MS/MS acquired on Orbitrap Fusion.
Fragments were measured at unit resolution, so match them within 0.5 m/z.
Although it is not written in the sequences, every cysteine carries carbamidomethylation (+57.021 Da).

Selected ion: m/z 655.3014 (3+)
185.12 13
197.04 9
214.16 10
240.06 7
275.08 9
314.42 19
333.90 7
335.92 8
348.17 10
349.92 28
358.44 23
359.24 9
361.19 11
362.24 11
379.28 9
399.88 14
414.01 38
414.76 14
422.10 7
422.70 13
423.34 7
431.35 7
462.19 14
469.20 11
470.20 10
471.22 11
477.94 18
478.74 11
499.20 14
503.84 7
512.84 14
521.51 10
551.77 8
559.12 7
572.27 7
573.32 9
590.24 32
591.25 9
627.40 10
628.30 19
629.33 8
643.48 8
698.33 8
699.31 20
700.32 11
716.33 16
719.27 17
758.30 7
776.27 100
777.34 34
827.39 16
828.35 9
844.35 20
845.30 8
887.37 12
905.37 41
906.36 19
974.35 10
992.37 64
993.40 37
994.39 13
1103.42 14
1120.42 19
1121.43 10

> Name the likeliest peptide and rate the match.
QLHHEAQQSEGEQNYR[Label:13C(6)15N(4)]
Chance of being right: 0.99

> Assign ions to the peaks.
776.27 (y6), 992.37 (y8), 905.37 (y7), 993.40 (y8 M+1), 777.34 (y6 M+1), 590.24 (y4), 699.31 (b6-NH3), 844.35 (b7), 1120.42 (y9), 906.36 (y7 M+1), 719.27 (y5), 716.33 (b6), 462.19 (y3), 1103.42 (y9-NH3), 499.20 (b4-NH3), 185.12 (y1), 422.70 (b7 2+), 887.37 (y7-H2O), 361.19 (b3-H2O), 700.32 (b6-NH3 M+1), 974.35 (y8-H2O), 214.16 (a2), 348.17 (y2), 1121.43 (y9 M+1), 379.28 (b3), 591.25 (y4 M+1), 845.30 (b7 M+1), 551.77 (y9-H2O 2+), 698.33 (b6-H2O), 758.30 (y6-H2O), 572.27 (y4-H2O)

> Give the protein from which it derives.
Mismatch repair endonuclease PMS2 (PMS2, P54278), residues 631 to 646.